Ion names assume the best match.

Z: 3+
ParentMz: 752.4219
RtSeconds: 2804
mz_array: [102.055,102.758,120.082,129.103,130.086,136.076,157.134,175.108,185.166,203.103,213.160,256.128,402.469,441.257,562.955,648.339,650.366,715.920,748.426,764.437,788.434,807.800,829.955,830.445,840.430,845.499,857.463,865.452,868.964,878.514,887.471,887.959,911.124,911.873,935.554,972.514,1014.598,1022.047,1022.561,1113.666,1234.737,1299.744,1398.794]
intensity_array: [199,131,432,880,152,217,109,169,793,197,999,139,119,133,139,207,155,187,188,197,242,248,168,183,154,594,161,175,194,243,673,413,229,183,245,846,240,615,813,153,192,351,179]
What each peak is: 788.434 (y7); 1014.598 (y9); 1113.666 (y10); 1299.744 (y12); 650.366 (y12++); 1398.794 (y13); 764.437 (y14++); 829.955 (y15++); 887.471 (y16++); 972.514 (y18++); 1022.047 (y19++); 213.160 (b2); 129.103 (y1-H2O); 130.086 (y1-NH3); 185.166 (a2); 102.055 (Imm-E)
Candidate: VLVGIDMEVGEVLLADRLGEK - 0.99
Modified residues: none; Molecular formula: C99H171N25O32S; Monoisotopic mass: 2254.2243 Da; Error: +8.7 ppm; Source protein: Putative GTP cyclohydrolase 1 type 2, NIF3 family (SAMN02745219_01371, A0A1M6F5F7); Position in protein: 73-93; Precursor neutral mass: 2254.244 Da; Residues the ladder does not order: V1-L2, G4-I5, G10-E11, A15-K21

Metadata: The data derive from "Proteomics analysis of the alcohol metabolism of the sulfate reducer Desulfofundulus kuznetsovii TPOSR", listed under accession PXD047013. Species: Desulfofundulus sp. TPOSR. Recorded for this sample: strain: TPOSR (DSM 110707); genome: GCF_011393055.1; material: cells; treatment: lactate (20 mM) as electron donor; time: mid-exponential phase. The proteins had been digested by trypsin. MS instrument: Orbitrap Exploris 480 | fragmentation: HCD.